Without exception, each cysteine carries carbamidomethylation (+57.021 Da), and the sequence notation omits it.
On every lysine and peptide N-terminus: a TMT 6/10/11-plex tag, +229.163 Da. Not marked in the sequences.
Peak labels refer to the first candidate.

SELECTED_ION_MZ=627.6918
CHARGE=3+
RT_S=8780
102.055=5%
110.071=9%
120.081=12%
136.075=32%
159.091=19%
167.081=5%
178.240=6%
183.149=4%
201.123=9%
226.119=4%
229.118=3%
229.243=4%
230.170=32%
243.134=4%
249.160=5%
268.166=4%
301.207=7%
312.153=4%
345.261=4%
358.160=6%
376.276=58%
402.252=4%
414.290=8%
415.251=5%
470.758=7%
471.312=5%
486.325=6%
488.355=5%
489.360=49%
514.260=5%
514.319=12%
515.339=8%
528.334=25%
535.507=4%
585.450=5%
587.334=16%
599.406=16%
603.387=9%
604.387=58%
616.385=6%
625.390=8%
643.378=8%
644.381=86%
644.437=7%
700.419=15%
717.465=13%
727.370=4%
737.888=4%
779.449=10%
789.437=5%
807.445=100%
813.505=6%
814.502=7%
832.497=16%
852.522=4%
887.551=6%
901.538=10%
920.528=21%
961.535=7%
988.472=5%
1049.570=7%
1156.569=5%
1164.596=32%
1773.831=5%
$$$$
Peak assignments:
102.055  immonium E
136.075  immonium Y
201.123  int DI-CO
229.118  int DI
230.170  whole tag
243.134  int LE
301.207  b1
358.160  int LED
376.276  y1
402.252  b2
489.360  y2
515.339  b3
604.387  y3
616.385  a4
644.381  b4
717.465  y4
779.449  a5
789.437  b5-H2O
807.445  b5
832.497  y5
920.528  b6
961.535  y6
1049.570  b7
1164.596  b8
Potential peptides: {"ATLEYLEDIDLK": "99%"}
Modified residues: only the fixed ones | Elemental formula: C80[13C]8H143N15[15N]2O27 | Monoisotopic mass: 1880.0548 Da | Error: -0.7 ppm | Intensity explained: 66% | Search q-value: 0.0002 | Protein: Peroxiredoxin-like 2A (PRXL2A, A0ABI7Z931) | Position in protein: 98-109 | Observed mass: 1880.054 Da | Residues the ladder does not order: none

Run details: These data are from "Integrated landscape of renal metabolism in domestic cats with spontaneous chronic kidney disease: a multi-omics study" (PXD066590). The sample was taken from Felis catus. Sample conditions: material: kidney medulla. Digested with trypsin. MS used: Orbitrap Fusion Lumos.